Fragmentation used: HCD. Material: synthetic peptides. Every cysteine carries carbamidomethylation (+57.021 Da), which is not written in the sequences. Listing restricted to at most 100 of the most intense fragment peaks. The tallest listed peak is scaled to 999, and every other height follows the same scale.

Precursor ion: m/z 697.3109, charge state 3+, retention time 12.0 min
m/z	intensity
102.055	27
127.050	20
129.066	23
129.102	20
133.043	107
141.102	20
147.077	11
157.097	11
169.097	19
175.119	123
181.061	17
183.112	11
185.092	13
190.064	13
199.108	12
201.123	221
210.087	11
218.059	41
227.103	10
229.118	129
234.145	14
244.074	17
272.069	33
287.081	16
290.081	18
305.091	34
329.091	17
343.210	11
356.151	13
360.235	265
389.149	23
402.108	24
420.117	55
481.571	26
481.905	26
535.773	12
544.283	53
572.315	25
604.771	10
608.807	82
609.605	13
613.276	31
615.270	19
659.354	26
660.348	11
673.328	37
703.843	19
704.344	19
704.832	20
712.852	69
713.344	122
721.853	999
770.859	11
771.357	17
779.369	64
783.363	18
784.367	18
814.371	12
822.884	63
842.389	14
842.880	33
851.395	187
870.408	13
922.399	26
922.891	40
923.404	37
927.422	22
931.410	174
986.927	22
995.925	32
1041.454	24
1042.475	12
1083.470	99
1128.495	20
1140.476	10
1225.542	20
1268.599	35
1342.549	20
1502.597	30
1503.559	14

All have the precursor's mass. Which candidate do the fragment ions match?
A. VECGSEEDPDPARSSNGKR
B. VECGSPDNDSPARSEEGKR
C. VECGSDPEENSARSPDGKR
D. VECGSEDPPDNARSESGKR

C, VECGSDPEENSARSPDGKR. Match counts for b and y ions: 10 for A, 10 for B, 15 for C and 10 for D.

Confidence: firm
Peaks accounted for:
- 721.853: y13^2
- 360.235: y3
- 201.123: a2
- 851.395: y16^2
- 931.410: y17^2
- 229.118: b2
- 175.119: y1
- 713.344: y13-NH3^2
- 133.043: Imm-C(cam)
- 608.807: y11^2
- 712.852: y13-H2O^2
- 779.369: y14^2
- 822.884: y15^2
- 420.117: internal CGSD
- 544.283: y10^2
- 218.059: internal CG
- 922.891: y17-NH3^2
- 673.328: y12^2
- 305.091: internal CGS
- 842.880: y16-NH3^2
- 272.069: internal EC-H2O
- 995.925: y18^2
- 102.055: Imm-E
- 922.399: y17-H2O^2
- 659.354: y6
- 572.315: y5
- 389.149: b3
- 986.927: y18-H2O^2
- 290.081: internal EC
- 771.357: y14-NH3^2 M+1
- 287.081: internal CGS-H2O
- 842.389: y16-H2O^2
- 185.092: internal SP
- 190.064: internal CG-CO
- 199.108: internal PE-CO
- 814.371: y15-NH3^2
- 535.773: y10-NH3^2
- 157.097: internal SP-CO
- 770.859: y14-NH3^2
- 343.210: y3-NH3
- 227.103: internal PE